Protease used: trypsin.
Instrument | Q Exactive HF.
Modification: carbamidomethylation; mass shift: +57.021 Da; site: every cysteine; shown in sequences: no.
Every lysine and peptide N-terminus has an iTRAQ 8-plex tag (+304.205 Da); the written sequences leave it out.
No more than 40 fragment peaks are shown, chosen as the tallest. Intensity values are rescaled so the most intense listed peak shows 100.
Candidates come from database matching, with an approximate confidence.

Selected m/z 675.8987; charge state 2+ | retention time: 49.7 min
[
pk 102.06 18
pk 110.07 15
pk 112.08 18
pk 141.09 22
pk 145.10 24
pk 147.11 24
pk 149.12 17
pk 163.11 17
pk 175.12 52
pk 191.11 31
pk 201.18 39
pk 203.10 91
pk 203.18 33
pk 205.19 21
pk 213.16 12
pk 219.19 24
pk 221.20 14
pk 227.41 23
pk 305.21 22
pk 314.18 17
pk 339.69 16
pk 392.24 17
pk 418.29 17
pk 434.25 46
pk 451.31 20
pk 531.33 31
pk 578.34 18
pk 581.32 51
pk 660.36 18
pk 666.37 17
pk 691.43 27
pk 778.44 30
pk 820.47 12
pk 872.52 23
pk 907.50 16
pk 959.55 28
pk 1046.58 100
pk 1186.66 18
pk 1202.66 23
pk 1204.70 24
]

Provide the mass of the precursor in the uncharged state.
Taking the proton mass 1.00728 off the m/z and then multiplying by 2 gives 1349.783 Da.

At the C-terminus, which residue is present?
That is arginine (R).

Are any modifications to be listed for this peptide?
No reportable modification.

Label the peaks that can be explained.
102.06: E immonium
175.12: y1
314.18: y3-NH3
392.24: b1
531.33: y5
578.34: b3
660.36: y6
691.43: b4
820.47: b5
872.52: y8
907.50: b6
959.55: y9

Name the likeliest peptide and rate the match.
SSVLESLVGR
How sure: near certain
Other possibilities: none

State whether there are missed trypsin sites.
Missed cleavages: none.